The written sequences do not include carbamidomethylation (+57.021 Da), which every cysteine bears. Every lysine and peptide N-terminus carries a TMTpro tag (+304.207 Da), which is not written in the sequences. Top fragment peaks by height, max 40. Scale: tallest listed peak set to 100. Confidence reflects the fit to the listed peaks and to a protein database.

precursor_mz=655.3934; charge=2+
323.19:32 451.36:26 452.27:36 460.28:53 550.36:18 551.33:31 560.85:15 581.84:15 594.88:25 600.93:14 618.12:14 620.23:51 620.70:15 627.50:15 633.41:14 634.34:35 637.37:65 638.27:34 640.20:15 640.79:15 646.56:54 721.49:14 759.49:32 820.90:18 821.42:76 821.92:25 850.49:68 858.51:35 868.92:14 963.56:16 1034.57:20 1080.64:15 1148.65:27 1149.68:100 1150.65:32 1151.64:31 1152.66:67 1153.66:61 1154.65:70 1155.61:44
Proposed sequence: FVVAELATR (0.99)
Precursor mass error: -0.3 ppm; Matched intensity: 27%; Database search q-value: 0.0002; Source protein: INTEGRAL MEMBRANE PROTEIN (Rhomboid family) (KY5_0056, A0A291Q0Q1); Organism: Streptomyces formicae; Observed mass: 1308.772 Da; Order not fixed by the main ion series: V3-A4, T8-R9
Fragment assignments: 452.27 (b1), 460.28 (y4), 551.33 (b2), 633.41 (b3-NH3), 646.56 (precursor-H2O 2+), 721.49 (b4), 759.49 (y7), 850.49 (b5), 858.51 (y8), 963.56 (b6), 1034.57 (b7)

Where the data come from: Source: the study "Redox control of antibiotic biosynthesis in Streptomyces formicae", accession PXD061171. Sample source (organism): Streptomyces formicae. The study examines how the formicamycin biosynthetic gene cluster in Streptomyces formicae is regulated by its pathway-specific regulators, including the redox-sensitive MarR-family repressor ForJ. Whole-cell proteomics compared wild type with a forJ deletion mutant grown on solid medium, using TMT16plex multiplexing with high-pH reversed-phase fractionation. Sample details: material: whole-cell biomass; medium: SFM agar; time: 5 days growth. Peptides were produced with trypsin as the protease. Setup: Orbitrap Eclipse, CID. Fragment tolerance: 0.5 m/z.